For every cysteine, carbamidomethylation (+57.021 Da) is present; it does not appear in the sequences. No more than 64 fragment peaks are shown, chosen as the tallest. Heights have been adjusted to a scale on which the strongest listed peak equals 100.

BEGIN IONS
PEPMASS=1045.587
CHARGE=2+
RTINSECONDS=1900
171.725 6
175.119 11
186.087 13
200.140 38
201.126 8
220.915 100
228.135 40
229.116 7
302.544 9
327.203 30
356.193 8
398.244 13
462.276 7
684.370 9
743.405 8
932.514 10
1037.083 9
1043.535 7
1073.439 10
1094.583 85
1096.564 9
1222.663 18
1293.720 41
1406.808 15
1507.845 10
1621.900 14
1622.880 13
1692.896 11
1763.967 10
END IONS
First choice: NIVAANTIAKPTISSFSSLR
Certainty: very strong, 99%
PTMs: none | Calculated mass: 2089.1532 Da | Share of listed intensity explained: 67% | Precursor neutral mass: 2089.159 Da | Stretches of unproven order: N1-I2, P11-F16, S17-L19
Fragment matches:
| m/z | ion |
|---|---|
| 1094.58 | y10 |
| 1293.72 | y12 |
| 228.14 | b2 |
| 200.14 | a2 |
| 327.20 | b3 |
| 1222.66 | y11 |
| 1406.81 | y13 |
| 1621.90 | y15 |
| 186.09 | int(AN) |
| 398.24 | b4 |
| 175.12 | y1 |
| 1763.97 | y17 |
| 1507.85 | y14 |
| 684.37 | b7 |
| 1037.08 | prec-NH3++ |
| 201.13 | int(IS) |
| 356.19 | int(VAAN) |
| 462.28 | y4 |

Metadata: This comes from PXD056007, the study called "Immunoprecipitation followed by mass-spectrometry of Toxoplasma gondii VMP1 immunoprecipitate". The analysed material came from Toxoplasma gondii RH. Recorded for this sample: strain: RH TIR1; material: tachyzoites grown in human foreskin fibroblasts; genotype: parental (RHTIR1); treatment: no auxin (IAA); time: 48 h post-infection; extract: anti-HA immunoprecipitate. The proteins underwent trypsin digestion. Measured on Q Exactive HF (HCD).